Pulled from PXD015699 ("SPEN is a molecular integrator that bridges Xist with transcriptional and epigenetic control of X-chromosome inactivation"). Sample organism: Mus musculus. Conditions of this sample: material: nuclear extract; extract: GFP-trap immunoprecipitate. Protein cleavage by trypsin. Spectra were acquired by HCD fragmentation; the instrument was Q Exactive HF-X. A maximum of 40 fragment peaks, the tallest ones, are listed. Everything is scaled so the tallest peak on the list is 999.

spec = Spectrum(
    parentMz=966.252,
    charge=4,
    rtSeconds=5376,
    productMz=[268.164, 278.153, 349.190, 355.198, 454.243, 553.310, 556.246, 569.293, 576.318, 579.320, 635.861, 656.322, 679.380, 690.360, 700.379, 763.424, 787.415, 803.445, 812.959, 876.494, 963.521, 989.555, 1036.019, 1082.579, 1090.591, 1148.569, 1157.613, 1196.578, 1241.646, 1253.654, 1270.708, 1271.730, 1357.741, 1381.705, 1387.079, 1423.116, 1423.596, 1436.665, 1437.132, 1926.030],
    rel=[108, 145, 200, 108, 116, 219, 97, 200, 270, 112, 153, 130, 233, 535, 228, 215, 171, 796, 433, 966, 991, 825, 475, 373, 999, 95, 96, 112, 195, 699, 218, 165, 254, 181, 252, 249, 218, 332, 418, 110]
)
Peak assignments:
* 278.15 = y2
* 349.19 = y3
* 576.32 = y6
* 690.36 = y7
* 803.45 = y8
* 989.56 = y10
* 1090.59 = y11
* 1253.65 = y12
* 1381.71 = y13
* 454.24 = b4
* 553.31 = b5
* 700.38 = b6
* 787.42 = b7
* 579.32 = b10++
* 1270.71 = b11
* 635.86 = b11++
* 1357.74 = b12
* 679.38 = b12++
* 763.42 = b14++
* 812.96 = b15++
* 1926.03 = b18
* 963.52 = b18++
* 1082.58 = b21-NH3++
* 268.16 = internal PAV
* 355.20 = internal SPAV
* 569.29 = internal PAVSVD
Interpretation: RAPEVFSKELLSPAVSVDPASWNQYTSVLNGGLAMK
Probability: 99%
Monoisotopic mass: 3860.9771 Da; Protein: Sal-like protein 4 (Sall4, Q8BX22); Position in protein: 958-993; Taxon: Mus musculus; Stretches of unproven order: R1-E4, K8-L10, P13-A14, S16-D18, P19-N23, S27-V28, G31-L33, M35-K36